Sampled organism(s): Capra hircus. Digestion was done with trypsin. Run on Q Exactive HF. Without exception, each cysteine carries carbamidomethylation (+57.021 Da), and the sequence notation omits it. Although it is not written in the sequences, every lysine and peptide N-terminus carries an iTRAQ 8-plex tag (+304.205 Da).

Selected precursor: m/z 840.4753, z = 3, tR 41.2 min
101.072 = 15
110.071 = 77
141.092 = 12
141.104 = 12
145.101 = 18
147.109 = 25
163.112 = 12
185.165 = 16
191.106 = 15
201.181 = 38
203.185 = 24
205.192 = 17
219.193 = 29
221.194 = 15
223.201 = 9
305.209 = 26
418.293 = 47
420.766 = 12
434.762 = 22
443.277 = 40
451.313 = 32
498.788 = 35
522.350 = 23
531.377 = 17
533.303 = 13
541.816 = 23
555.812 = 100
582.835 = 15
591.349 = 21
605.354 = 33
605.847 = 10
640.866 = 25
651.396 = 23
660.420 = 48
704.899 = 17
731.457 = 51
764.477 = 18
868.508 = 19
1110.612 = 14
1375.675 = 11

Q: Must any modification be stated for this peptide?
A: Yes, oxidation on M11.

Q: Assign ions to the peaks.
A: 451.313 y1 +K; 522.350 y2 +A; 651.396 y3 +E; 764.477 y4 +I; 418.293 b1 +I; 531.377 b2 +L; 660.420 b3 +E; 731.457 b4 +A; 868.508 b5 +H; 434.762 b5 2+; 498.788 b6 2+ +Q; 1110.612 b7 +N; 555.812 b7 2+; 605.354 b8 2+ +V; 640.866 b9 2+ +A; 704.899 b10 2+ +Q; 101.072 imm(Q); 110.071 imm(H); 305.209 tag ion

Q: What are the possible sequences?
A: {"ILEAHQNVAQM(ox)SLIEAK": "very strong, 99%"}